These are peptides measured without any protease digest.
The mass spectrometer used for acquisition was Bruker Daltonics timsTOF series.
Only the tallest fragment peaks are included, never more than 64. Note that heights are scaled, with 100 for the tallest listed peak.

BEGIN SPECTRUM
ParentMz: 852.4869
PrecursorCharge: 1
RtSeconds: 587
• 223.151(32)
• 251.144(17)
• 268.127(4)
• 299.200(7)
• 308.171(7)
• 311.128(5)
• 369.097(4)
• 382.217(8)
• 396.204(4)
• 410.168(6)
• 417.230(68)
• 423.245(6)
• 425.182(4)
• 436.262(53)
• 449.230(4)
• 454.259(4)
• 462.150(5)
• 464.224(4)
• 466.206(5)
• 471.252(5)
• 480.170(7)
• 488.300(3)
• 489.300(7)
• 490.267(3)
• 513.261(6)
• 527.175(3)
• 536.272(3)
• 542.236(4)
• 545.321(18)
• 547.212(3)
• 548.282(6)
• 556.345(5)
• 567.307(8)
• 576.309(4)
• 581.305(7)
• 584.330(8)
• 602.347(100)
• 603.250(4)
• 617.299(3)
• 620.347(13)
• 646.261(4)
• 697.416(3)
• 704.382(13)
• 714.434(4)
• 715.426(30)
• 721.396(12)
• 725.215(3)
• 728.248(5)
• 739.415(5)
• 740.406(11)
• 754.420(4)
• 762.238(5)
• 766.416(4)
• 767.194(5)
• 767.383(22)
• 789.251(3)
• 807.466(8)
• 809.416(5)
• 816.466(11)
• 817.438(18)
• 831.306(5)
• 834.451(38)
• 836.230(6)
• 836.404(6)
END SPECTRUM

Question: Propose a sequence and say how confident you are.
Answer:
1. HIGKPSTI (99%)

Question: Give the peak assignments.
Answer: 223.151 is a(2), 251.144 is b(2), 299.200 is IGK internal, 308.171 is b(3), 417.230 is y(4), 436.262 is b(4), 545.321 is y(5), 584.330 is y(6)-H2O, 602.347 is y(6), 620.347 is b(6), 697.416 is y(7)-H2O, 704.382 is b(7)-NH3, 715.426 is y(7), 721.396 is b(7)